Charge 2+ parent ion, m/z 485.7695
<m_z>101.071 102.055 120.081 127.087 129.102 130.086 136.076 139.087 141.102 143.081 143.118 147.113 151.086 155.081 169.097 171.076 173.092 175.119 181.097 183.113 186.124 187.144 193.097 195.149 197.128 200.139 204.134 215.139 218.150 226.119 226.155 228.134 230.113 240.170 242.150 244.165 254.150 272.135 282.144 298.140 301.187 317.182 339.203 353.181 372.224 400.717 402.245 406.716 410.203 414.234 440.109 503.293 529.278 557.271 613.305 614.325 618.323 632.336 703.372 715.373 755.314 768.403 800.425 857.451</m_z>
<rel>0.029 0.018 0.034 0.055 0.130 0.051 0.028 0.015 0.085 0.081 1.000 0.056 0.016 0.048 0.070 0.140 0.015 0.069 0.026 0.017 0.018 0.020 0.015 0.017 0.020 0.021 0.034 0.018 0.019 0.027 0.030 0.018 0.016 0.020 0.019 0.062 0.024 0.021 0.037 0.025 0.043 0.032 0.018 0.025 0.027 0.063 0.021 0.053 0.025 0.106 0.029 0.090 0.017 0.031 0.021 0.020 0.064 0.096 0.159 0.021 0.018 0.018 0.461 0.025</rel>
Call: (cam)-IPAETLNR - fairly confident
Calculated mass: 969.5243 Da
Intensity explained: 59%
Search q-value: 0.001
Neutral mass: 969.524 Da
Order not shown by the fragments: L6-N7
Ion assignments: 175.12 = y1, 402.25 = y3, 503.29 = y4, 632.34 = y5, 703.37 = y6, 800.43 = y7, 400.72 = y7^2, 339.20 = b3, 272.14 = y2-17, 614.33 = y5-18, 143.12 = a1, 240.17 = a2, 141.10 = PA-28 internal, 169.10 = PA internal, 187.14 = TL-28 internal, 197.13 = TL-18 internal, 200.14 = LN-28 internal, 215.14 = TL internal, 228.13 = LN internal, 298.14 = PAE internal, 102.06 = imm. E

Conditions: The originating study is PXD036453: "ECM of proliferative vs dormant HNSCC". The study's record names Homo sapiens and Mus musculus. The study characterizes the extracellular matrix composition of proliferative versus dormant head and neck squamous cell carcinoma (HEp3) xenografts to identify ECM niche components that instruct tumor cell dormancy. Tumors were decellularized to enrich insoluble ECM proteins, which were analysed by label-free proteomics. Experimental condition: strain: HEp3; material: tumor xenograft; health: head and neck squamous cell carcinoma; tumor state: proliferative; extract: decellularized ECM-enriched insoluble fraction. Proteolysis: trypsin. Mass spectrometer used: LTQ Orbitrap Velos.